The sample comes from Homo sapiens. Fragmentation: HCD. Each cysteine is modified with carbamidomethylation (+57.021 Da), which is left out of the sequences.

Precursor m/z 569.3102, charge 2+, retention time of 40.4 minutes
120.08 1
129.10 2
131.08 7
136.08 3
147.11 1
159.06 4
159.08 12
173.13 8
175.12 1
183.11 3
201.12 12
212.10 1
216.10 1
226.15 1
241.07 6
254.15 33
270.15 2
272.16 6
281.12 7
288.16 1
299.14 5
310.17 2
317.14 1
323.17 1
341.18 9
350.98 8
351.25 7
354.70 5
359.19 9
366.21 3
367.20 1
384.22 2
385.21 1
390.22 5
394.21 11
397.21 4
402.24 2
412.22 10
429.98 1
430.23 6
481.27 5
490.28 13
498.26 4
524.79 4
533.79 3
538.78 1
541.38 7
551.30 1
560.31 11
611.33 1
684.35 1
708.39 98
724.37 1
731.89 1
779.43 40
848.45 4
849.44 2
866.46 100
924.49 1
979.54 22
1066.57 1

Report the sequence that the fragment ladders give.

Given a precursor m/z of 569.3102 and a charge of 2+, the neutral mass equals 1136.606 Da.

y ladder, read from the C-terminal end, beginning with water plus a proton (19.018):
y1 147.11: +128.09 = K
y2 310.17: +163.06 = Y
y3 397.21: +87.04 = S
y4 498.26: +101.05 = T
y5 611.33: +113.07 = L/I
y6 708.39: +97.06 = P
y7 779.43: +71.04 = A
y8 866.46: +87.03 = S
y9 979.54: +113.08 = L/I
y10 1066.57: +87.03 = S
The last y ion falls 71.04 short of MH+, which corresponds to A

b ladder, read from the N-terminal end, beginning with a proton (1.007):
b2 159.08: +158.07 = a mass that would fit A + S, or G + T
b3 272.16: +113.08 = L/I
b4 359.19: +87.03 = S
b5 430.23: +71.04 = A

Match: ASLSAPLTSYK, calculated mass 1136.608 Da. The mass differences alone cannot distinguish L from I.

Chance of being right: 0.99
Peak assignments: {"y(1)-H2O": 129.10, "a(2)": 131.08, "immonium Y": 136.08, "y(1)": 147.11, "b(2)": 159.08, "int. SL-CO": 173.13, "int. SL-H2O": 183.11, "int. SL": 201.12, "b(3)-H2O": 254.15, "int. SLS-H2O": 270.15, "b(3)": 272.16, "int. SLS": 288.16, "y(2)": 310.17, "b(4)-H2O": 341.18, "y(6) 2+": 354.70, "b(4)": 359.19, "y(7) 2+": 390.22, "y(3)": 397.21, "a(5)": 402.24, "b(5)-H2O": 412.22, "b(5)": 430.23, "y(9)-H2O 2+": 481.27, "y(9) 2+": 490.28, "y(4)": 498.26, "y(10)-H2O 2+": 524.79, "y(10) 2+": 533.79, "parent-H2O 2+": 560.31, "y(5)": 611.33, "y(6)": 708.39, "y(7)": 779.43, "y(8)-H2O": 848.45, "y(8)": 866.46, "y(9)": 979.54, "y(10)": 1066.57}